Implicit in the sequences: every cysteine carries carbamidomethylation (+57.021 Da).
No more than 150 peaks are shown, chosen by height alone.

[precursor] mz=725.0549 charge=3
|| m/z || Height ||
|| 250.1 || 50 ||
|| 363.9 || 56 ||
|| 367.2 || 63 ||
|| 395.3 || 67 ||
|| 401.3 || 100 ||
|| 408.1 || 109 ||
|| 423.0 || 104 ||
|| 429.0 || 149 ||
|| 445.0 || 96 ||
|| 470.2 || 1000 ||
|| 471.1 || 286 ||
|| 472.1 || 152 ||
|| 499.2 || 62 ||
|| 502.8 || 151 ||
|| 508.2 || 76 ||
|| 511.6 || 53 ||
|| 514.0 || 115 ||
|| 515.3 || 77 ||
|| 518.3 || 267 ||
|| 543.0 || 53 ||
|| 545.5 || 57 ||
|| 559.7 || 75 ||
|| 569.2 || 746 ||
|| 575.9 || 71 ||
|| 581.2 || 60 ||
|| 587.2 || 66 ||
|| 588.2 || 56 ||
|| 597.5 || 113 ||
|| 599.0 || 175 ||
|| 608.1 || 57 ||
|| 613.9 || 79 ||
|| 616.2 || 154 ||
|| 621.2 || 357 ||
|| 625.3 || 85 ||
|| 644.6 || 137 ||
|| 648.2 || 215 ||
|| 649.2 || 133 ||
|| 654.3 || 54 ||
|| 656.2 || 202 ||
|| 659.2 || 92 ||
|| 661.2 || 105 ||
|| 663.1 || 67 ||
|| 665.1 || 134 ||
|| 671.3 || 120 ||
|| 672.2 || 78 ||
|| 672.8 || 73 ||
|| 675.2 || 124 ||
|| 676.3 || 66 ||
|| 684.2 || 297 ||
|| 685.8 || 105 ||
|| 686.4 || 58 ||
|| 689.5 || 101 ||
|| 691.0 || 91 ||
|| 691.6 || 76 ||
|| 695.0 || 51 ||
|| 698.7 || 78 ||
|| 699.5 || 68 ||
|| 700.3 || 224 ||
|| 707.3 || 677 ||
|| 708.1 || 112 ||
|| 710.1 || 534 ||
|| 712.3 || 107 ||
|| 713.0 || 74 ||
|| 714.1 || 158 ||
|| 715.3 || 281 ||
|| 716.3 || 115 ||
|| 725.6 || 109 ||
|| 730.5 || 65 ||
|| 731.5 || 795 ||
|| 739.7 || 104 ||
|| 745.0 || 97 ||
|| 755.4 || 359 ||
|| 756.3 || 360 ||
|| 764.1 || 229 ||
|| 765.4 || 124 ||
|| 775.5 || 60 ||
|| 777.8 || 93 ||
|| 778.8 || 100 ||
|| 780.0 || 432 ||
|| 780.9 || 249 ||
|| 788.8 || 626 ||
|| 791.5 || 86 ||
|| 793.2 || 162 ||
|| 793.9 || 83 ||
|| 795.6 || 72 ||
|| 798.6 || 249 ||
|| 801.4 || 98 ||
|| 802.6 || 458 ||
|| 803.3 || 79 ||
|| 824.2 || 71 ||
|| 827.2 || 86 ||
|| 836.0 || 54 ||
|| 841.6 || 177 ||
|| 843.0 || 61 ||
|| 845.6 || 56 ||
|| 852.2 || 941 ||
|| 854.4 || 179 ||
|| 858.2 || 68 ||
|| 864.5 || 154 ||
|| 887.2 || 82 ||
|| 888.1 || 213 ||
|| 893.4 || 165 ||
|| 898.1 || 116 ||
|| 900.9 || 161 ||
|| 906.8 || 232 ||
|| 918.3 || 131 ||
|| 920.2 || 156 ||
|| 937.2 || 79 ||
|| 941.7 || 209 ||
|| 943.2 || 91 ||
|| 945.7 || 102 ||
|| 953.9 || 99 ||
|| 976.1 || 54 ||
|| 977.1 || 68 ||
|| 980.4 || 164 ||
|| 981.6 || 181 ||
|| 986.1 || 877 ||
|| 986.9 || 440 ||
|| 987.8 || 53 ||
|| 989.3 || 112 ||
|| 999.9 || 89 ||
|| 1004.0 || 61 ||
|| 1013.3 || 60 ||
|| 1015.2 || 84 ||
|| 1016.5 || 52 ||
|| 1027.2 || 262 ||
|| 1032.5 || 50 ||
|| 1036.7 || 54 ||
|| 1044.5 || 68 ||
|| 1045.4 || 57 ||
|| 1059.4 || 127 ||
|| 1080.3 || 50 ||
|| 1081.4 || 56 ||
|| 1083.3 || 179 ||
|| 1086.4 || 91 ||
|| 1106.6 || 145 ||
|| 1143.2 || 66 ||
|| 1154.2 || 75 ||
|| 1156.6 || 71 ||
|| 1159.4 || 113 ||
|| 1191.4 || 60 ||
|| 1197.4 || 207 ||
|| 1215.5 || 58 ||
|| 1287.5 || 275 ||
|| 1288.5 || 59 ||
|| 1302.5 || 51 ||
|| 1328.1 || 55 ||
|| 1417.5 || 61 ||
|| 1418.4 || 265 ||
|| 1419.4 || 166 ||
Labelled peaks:
ion	m/z
y4	470.2
y5	569.2
y6	755.4
y10²⁺	616.2
y13²⁺	780.0
y16²⁺	980.4
b11	1287.5
b12²⁺	710.1
b13²⁺	802.6
b14²⁺	852.2
b15²⁺	900.9
b17²⁺	999.9
a6	700.3
y4+i	471.1
b11+i	1288.5
Candidate: TLWTILDVTDQ(+0.98)MWVPVVR 70%; alternatively something else 30%
Neutral mass: 2172.143 Da

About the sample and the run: The peptides result from digestion with trypsin. Frag. method: CID. MS2 resolution: low (0.5 m/z tolerance).